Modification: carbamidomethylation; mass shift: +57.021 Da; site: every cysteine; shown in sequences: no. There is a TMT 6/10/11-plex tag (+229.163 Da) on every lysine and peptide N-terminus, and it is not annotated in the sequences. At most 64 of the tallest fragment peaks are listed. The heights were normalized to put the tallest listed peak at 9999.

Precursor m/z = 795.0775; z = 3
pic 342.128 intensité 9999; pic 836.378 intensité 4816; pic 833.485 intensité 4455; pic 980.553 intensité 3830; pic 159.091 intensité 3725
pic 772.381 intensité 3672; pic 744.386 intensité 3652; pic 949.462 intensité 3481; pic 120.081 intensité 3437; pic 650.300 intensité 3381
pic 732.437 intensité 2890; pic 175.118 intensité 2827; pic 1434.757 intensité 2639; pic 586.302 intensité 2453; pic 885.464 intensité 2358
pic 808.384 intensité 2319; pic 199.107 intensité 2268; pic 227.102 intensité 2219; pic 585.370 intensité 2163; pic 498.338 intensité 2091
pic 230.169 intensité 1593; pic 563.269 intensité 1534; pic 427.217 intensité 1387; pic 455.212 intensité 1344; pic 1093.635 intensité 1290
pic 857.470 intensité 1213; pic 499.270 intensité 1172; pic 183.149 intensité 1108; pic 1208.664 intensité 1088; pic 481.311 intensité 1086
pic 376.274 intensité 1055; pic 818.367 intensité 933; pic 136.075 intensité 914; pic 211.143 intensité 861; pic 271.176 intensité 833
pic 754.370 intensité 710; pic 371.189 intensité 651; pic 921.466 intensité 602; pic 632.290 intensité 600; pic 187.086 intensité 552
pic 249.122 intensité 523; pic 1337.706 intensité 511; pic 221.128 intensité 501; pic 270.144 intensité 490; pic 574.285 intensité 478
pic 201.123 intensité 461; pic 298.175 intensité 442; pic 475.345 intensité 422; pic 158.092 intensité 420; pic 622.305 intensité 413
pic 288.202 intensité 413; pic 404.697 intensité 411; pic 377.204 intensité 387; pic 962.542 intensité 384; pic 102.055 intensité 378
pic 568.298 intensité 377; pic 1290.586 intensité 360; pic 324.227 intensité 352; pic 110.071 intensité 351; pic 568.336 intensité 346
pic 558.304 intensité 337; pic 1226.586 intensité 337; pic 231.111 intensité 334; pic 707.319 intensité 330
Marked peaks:
  175.118 y1 +R
  288.202 y2 +L
  498.338 y4 +PI
  585.370 y5 +S
  732.437 y6 +F
  833.485 y7 +T
  980.553 y8 +F
  1093.635 y9 +L
  1208.664 y10 +D
  1337.706 y11 +E
  1434.757 y12 +P
  377.204 b1 +M[Oxidation]
  563.269 b3 +GE
  650.300 b4 +S
  836.378 b5 +W
  949.462 b6 +I
  1290.586 b9 +PED
  158.092 y1-NH3
  271.176 y2-NH3
  481.311 y4-NH3
  962.542 y8-H2O
  499.270 b3-CH4SO
  586.302 b4-CH4SO
  632.290 b4-H2O
  772.381 b5-CH4SO
  818.367 b5-H2O
  885.464 b6-CH4SO
  1226.586 b9-CH4SO
  622.305 a4
  808.384 a5
  921.466 a6
  183.149 internal IP-CO
  199.107 internal PE-CO
  211.143 internal IP
  221.128 internal FT-CO
  227.102 internal PE
  231.111 internal FT-H2O
  249.122 internal FT
  298.175 internal SPI
  324.227 internal PIL
  342.128 internal PED
  455.212 internal IPED
  102.055 imm E
  120.081 imm F
  159.091 imm W
  230.169 intact tag
Leading candidate: M[Oxidation]GESWIPEDLFTFSPILR 99%
Error: -1.1 ppm
Matched intensity: 86%
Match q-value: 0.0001
From protein: Heme A synthase COX15 (COX15, Q7KZN9)
Location: 296-313
Protein's organism: Homo sapiens
Order taken from the database: G2-E3, P15-I16

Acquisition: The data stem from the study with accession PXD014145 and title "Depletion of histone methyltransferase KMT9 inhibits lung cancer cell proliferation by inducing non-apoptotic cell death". The sample was prepared from Homo sapiens. The study asks what the histone methyltransferase KMT9 does in lung cancer cells. A549 lung adenocarcinoma cells were transfected with control siRNA or siRNA against KMT9alpha (4 replicates each), and proteomes were compared by TMT multiplexing alongside RNA-Seq and functional assays. Experimental condition: strain: A549; material: cells; time: 3 days after transfection; medium: DMEM with 10% fetal calf serum; mixed conditions: siControl and siKMT9alpha knock-down, 4 replicates each. The peptides come from proteins digested with trypsin. The instrument in this experiment was Q Exactive; ions were fragmented by HCD.